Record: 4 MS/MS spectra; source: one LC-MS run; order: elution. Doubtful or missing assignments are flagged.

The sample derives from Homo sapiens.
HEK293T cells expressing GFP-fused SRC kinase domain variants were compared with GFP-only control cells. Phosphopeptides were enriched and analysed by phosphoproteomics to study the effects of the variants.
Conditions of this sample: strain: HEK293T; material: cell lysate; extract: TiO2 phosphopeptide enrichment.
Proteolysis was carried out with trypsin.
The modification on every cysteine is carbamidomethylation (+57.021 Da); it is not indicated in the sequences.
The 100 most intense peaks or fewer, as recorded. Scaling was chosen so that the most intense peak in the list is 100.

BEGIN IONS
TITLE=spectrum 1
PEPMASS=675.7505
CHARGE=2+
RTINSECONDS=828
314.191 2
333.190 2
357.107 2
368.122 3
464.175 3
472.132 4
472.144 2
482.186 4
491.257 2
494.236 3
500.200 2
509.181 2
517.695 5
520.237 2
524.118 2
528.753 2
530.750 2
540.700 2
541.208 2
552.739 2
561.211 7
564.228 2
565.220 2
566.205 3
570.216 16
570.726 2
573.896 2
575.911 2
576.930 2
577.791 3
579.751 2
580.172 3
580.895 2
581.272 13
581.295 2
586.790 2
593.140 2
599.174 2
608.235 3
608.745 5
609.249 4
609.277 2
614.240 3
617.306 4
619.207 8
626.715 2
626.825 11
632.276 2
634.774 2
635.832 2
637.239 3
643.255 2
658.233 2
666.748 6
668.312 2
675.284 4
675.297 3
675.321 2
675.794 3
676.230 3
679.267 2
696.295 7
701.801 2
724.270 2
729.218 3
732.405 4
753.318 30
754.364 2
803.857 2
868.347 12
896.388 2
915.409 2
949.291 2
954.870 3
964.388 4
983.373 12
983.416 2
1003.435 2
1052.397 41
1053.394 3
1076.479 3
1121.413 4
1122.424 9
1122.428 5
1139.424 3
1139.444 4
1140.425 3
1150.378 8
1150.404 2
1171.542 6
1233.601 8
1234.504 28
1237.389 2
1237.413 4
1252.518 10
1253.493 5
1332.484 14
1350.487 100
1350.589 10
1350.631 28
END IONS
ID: LSS(ph)DDGDSSTMR
Estimated probability: 98%
Also possible: n/a
PTMs: phosphorylation on S3; Precursor error: +4.3 ppm; Taxon: Homo sapiens
Peak assignments:
ion	m/z
y4	494.236
y5	581.272
y6	696.295
y7	753.318
y8	868.347
y9	983.373
y10	1150.378
y11	1237.413
y11^2+	619.207
b3	368.122
y6-NH3	679.267
y10-H3PO4	1052.397
y11-H3PO4	1139.424
y11-H3PO4^2+	570.216
b5-H3PO4	500.200
b5-H2O	580.172
precursor-H2O^2+	666.748
precursor	1350.487
y10-H3PO4 iso1	1053.394
y11-H3PO4 iso1	1140.425

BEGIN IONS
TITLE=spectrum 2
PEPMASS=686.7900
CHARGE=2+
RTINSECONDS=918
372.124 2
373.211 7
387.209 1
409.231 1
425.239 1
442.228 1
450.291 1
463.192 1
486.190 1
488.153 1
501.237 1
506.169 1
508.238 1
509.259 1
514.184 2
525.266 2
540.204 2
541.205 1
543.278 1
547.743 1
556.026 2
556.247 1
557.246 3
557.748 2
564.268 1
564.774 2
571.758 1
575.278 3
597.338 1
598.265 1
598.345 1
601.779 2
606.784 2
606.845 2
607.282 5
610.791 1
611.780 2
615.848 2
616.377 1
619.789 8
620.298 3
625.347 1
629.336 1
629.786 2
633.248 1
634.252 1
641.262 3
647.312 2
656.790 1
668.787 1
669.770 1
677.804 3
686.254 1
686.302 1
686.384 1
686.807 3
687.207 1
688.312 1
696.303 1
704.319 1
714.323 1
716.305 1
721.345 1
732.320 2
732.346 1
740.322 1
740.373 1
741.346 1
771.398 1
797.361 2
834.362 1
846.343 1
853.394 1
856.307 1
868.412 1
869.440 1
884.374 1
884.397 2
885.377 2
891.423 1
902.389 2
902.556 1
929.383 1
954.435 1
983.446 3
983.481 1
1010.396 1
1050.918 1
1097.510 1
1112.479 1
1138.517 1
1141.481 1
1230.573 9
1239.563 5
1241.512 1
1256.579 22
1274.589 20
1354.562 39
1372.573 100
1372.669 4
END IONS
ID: EMEDKVTS(ph)PEK
Estimated probability: 90%
Also possible: n/a
PTMs: phosphorylation on S8; Precursor error: +1.8 ppm; Taxon: Homo sapiens
Peak assignments:
ion	m/z
y3	373.211
y4	540.204
y5	641.262
y6	740.322
y7	868.412
y8	983.446
y9	1112.479
b5	633.248
b6	732.320
y4-H3PO4	442.228
y5-H3PO4	543.278
y9-H2O^2+	547.743
b3-H2O	372.124
b6-H2O	714.323
b8-H3PO4	902.389
precursor	1372.573

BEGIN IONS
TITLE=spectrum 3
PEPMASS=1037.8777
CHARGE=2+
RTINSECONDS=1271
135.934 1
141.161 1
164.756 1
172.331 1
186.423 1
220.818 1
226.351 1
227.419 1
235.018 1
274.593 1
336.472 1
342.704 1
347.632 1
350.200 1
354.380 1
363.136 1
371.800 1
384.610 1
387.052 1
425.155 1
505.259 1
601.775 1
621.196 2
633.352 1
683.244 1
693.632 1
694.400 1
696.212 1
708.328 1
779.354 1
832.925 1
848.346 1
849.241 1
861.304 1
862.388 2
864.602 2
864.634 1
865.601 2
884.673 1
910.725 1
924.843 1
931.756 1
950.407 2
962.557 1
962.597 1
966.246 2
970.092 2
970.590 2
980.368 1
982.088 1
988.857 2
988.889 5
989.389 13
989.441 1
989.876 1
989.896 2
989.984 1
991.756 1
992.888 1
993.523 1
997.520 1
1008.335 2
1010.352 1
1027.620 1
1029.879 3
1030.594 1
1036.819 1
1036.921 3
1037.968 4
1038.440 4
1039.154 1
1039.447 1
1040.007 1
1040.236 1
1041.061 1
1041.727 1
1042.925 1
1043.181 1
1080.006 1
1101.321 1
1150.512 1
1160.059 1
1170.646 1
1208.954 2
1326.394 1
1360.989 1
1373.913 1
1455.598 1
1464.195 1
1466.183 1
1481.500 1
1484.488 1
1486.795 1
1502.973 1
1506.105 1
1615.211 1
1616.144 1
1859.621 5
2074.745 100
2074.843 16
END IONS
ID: KSPS(ph)SDS(ph)WTCADTSTER
Estimated probability: 25%
Also possible: KSPSS(ph)DS(ph)WTCADTSTER (25%); KSPS(ph)S(ph)DSWTCADTSTER (20%); KS(ph)PSSDS(ph)WTCADTSTER (5%); none of these (25%)
Peak assignments for the first candidate:
ion	m/z
y6	708.328
y7	779.354
y15	1859.621
b7	849.241
y16-H3PO4^2+	924.843
precursor-H3PO4^2+	988.889
precursor	2074.745

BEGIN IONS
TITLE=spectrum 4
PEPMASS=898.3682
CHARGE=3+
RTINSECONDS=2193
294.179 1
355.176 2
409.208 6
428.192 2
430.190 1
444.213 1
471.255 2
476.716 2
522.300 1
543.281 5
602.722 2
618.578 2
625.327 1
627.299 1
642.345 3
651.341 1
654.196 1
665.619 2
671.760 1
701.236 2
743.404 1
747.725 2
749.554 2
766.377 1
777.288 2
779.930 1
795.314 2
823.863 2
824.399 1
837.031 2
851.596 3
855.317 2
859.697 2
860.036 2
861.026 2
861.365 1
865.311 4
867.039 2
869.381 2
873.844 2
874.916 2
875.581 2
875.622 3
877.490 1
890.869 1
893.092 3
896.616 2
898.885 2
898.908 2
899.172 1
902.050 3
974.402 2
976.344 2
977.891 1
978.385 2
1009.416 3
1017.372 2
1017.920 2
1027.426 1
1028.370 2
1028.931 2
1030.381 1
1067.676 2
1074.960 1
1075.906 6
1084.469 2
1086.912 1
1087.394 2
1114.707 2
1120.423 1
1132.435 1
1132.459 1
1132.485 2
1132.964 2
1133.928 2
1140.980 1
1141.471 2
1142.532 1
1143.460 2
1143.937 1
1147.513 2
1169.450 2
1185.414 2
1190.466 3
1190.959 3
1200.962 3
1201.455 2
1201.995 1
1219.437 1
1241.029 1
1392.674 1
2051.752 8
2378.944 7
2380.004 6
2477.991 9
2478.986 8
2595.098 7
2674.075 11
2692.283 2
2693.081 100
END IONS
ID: NTVDLVTTCHIHSS(ph)S(ph)DDEIDFK
Estimated probability: 40%
Also possible: NTVDLVTTCHIHS(ph)SS(ph)DDEIDFK (35%); NTVDLVTTCHIHS(ph)S(ph)SDDEIDFK (20%)
Taxon: Homo sapiens
Peak assignments for the first candidate:
ion	m/z
y2	294.179
y3	409.208
y4	522.300
y5	651.341
y6	766.377
y16	2051.752
y17^2+	1075.906
y18^2+	1132.459
y19	2378.944
y20	2477.991
b4	430.190
b5	543.281
b6	642.345
b7	743.404
y8-H2O	1030.381
y10-H3PO4^2+	602.722
y16-H2O^2+	1017.372
y19-H3PO4^2+	1140.980
y20-H3PO4	2380.004
y21-H3PO4^2+	1241.029
b6-NH3	625.327
b19-H2O^2+	1133.928
y18^2+ iso1	1132.964
y20 iso1	2478.986